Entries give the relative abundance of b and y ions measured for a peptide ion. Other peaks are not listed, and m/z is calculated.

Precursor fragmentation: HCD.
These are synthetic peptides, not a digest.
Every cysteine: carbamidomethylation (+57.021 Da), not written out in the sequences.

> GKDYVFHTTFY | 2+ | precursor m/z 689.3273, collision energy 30
[182.081 33] y1
[186.124 100] b2
[301.151 58] b3
[329.150 77] y2
[424.208 14] b7²⁺
[430.197 7] y3
[464.214 20] b4
[474.732 13] b8²⁺
[525.256 21] b9²⁺
[563.282 22] b5
[598.790 18] b10²⁺
[660.817 8] y10²⁺
[668.304 43] y5
[710.351 22] b6
[815.372 32] y6
[847.410 31] b7
[914.441 16] y7
[948.457 16] b8
[1077.504 13] y8
[1192.531 32] y9
[1196.573 10] b10

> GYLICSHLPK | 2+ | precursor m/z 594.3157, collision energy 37
[147.113 13] y1
[221.092 100] b2
[244.166 60] y2
[334.176 41] b3
[357.250 16] y3
[371.189 6] y6²⁺
[427.731 9] y7²⁺
[447.260 2] b4
[484.273 4] y8²⁺
[494.309 7] y4
[581.341 14] y5
[741.371 46] y6
[831.382 4] b7
[854.455 26] y7
[944.466 2] b8
[967.539 9] y8

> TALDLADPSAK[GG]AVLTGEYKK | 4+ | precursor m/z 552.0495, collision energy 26
[147.113 8] y1
[173.092 58] b2
[286.176 8] b3
[363.195 12] y6²⁺
[401.203 19] b4
[419.737 7] y7²⁺
[502.616 100] y13³⁺
[514.287 15] b5
[540.958 5] y14³⁺
[567.314 8] y4
[585.324 11] b6
[602.332 11] y16³⁺
[624.335 18] y5
[625.859 10] y10²⁺
[640.674 19] y17³⁺
[661.377 10] y11²⁺
[678.369 54] y18³⁺
[700.351 20] b7
[702.048 5] y19³⁺
[704.893 11] y12²⁺
[725.383 53] y6
[753.420 96] y13²⁺
[810.933 56] y14²⁺
[838.467 22] y7
[846.452 58] y15²⁺
[902.994 34] y16²⁺
[960.507 22] y17²⁺

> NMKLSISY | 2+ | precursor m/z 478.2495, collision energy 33
[182.081 100] y1
[246.091 6] b2
[269.113 59] y2
[374.186 5] b3
[487.270 12] b4
[574.302 21] b5
[687.386 8] b6
[710.408 13] y6
[774.418 4] b7
[841.449 2] y7

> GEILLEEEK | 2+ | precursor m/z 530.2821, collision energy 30
[147.113 13] y1
[187.071 42] b2
[276.155 11] y2
[300.155 38] b3
[380.708 3] y6²⁺
[405.198 8] y3
[413.239 7] b4
[437.250 5] y7²⁺
[534.241 28] y4
[647.325 83] y5
[760.409 100] y6
[873.493 45] y7

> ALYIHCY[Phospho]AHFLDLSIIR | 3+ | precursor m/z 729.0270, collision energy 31
[175.119 14] y1
[185.128 15] b2
[348.192 32] b3
[488.319 10] y4
[557.324 6] y9²⁺
[601.403 32] y5
[605.249 38] b9²⁺
[678.783 15] b10²⁺
[714.358 11] y11²⁺
[716.430 38] y6
[792.839 13] b12²⁺
[794.373 47] y12²⁺
[829.514 45] y7
[862.903 100] y13²⁺
[919.445 23] y14²⁺
[976.583 36] y8
[1000.976 30] y15²⁺
[1072.432 10] b8
[1113.641 6] y9
[1184.679 4] y10
[1209.491 4] b9
[1427.708 5] y11

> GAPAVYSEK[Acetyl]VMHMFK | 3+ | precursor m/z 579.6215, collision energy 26
[129.066 15] b2
[147.113 15] y1
[294.181 10] y2
[297.156 5] b4
[425.222 5] y3
[481.751 5] y7²⁺
[546.272 5] y8²⁺
[562.281 15] y4
[589.788 25] y9²⁺
[671.320 75] y10²⁺
[693.321 20] y5
[720.854 85] y11²⁺
[756.373 80] y12²⁺
[792.390 15] y6
[804.899 100] y13²⁺
[962.495 10] y7
[1091.538 5] y8
[1178.570 15] y9
[1341.633 10] y10

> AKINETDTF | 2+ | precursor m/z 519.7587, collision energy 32
[166.086 100] y1
[200.139 18] b2
[267.134 23] y2
[313.223 7] b3
[437.219 3] b8²⁺
[556.309 7] b5
[657.357 4] b6
[772.384 18] b7
[873.431 6] b8

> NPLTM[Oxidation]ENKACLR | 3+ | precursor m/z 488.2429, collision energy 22
[175.119 8] y1
[260.139 2] y4²⁺
[288.203 8] y2
[381.208 16] y6²⁺
[448.234 64] y3
[472.729 38] b8²⁺
[508.247 11] b9²⁺
[519.271 100] y4
[569.771 6] y9²⁺
[588.263 13] b10²⁺
[626.313 4] y10²⁺
[644.805 5] b11²⁺
[674.839 23] y11²⁺
[702.313 12] b6
[761.409 9] y6
[816.356 8] b7

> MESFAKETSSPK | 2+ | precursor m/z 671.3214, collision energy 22
[244.166 27] y2
[261.090 26] b2
[331.198 10] y3
[348.122 13] b3
[418.230 4] y4
[495.191 5] b4
[497.764 6] y9²⁺
[519.277 10] y5
[541.280 100] y10²⁺
[566.228 8] b5
[605.801 17] y11²⁺
[648.320 22] y6
[694.323 5] b6
[776.415 20] y7
[823.365 8] b7
[847.452 21] y8
[924.413 4] b8
[994.520 14] y9
[1011.445 3] b9
[1081.552 32] y10
[1098.477 13] b10
[1210.595 6] y11

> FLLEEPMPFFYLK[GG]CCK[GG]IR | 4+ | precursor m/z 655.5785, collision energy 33
[175.119 15] y1
[261.160 23] b2
[288.203 10] y2
[374.244 7] b3
[425.705 3] y5²⁺
[503.286 9] b4
[530.341 5] y3
[546.774 23] y6²⁺
[587.297 27] y11³⁺
[603.316 18] y7²⁺
[632.329 33] b5
[684.847 21] y8²⁺
[690.372 20] y4
[729.382 24] b6
[758.382 46] y9²⁺
[831.916 24] y10²⁺
[850.402 51] y5
[860.422 14] b7
[880.442 100] y11²⁺
[945.962 4] y12²⁺
[994.489 9] y13²⁺
[1092.540 36] y6
[1205.624 19] y7
[1368.688 17] y8
[1515.756 6] y9

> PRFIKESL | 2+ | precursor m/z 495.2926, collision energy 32
[132.102 55] y1
[219.134 94] y2
[254.161 27] b2
[321.708 14] b5²⁺
[368.716 6] y6²⁺
[386.229 80] b6²⁺
[401.230 15] b3
[429.745 73] b7²⁺
[476.271 11] y4
[514.314 64] b4
[642.409 100] b5
[736.424 8] y6
[771.451 58] b6
[858.483 10] b7